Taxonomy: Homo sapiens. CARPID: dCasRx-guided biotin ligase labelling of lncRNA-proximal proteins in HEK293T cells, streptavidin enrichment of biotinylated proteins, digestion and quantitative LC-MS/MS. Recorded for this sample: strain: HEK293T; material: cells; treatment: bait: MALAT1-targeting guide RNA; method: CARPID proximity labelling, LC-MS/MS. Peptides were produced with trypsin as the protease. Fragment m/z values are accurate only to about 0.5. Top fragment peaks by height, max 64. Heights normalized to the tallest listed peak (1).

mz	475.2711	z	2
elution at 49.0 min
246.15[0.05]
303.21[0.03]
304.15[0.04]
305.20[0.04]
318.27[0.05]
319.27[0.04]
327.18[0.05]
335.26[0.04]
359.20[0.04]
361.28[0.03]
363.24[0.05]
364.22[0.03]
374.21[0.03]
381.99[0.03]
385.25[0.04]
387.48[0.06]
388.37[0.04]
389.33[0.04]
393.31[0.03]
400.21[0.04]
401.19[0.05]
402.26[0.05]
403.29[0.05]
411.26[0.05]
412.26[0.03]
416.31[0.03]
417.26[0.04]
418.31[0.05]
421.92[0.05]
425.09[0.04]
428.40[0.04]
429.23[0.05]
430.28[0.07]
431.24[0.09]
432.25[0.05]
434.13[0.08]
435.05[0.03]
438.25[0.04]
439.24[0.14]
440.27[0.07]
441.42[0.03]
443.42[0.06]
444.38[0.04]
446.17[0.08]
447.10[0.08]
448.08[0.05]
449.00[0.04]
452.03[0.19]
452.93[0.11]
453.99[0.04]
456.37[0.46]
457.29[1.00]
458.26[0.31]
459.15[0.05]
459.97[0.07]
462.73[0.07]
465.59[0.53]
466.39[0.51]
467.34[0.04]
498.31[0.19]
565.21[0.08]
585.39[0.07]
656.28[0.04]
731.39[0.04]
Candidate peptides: no confident match